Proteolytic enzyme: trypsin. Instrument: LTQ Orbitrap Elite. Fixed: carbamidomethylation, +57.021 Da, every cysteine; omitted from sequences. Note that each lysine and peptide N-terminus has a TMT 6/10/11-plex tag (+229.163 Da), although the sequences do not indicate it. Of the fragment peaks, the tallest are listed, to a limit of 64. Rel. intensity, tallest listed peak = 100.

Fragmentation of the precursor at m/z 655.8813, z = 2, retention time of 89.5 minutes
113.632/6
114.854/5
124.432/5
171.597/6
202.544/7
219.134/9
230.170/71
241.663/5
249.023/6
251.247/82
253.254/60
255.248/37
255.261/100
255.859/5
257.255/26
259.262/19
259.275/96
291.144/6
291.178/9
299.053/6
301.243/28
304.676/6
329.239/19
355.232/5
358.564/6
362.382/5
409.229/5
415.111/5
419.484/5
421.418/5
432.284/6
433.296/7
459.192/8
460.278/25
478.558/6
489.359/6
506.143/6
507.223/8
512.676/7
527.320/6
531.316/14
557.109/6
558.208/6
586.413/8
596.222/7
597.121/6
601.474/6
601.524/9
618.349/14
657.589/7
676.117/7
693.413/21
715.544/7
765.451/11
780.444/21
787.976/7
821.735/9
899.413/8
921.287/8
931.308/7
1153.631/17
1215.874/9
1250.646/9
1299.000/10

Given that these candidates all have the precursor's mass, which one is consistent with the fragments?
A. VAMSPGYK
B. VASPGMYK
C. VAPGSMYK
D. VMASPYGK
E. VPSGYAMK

(D)

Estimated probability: 95%
Fragment ions: 230.170 cleaved tag | 301.243 a1+ | 460.278 b2+ | 693.413 y4+ | 780.444 y5+ | 329.239 b1+ | 618.349 b4+ | 531.316 b3+ | 433.296 y2+ | 432.284 a2+